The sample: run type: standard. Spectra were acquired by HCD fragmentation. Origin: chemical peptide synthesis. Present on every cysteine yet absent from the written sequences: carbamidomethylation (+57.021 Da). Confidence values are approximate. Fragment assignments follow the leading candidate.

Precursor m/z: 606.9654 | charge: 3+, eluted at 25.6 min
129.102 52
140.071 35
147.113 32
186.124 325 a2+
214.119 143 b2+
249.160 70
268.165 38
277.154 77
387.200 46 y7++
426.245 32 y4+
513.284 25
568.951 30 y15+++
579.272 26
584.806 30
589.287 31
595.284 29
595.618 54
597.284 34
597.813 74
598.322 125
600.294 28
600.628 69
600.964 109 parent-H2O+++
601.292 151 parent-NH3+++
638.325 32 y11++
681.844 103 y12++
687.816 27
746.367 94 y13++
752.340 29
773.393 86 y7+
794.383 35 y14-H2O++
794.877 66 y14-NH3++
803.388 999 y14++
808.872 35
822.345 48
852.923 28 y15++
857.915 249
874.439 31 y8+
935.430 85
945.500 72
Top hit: NVNESCIKTPYSPGPR (confident)
Modified residues: only the fixed ones | Elemental formula: C77H123N23O26S | Monoisotopic mass: 1817.8730 Da | Precursor error: +0.7 ppm | Matched intensity: 63% | Cleavages seen: 8 of 15 | Residues the ladder does not order: C6-K8, P10-S12, P13-R16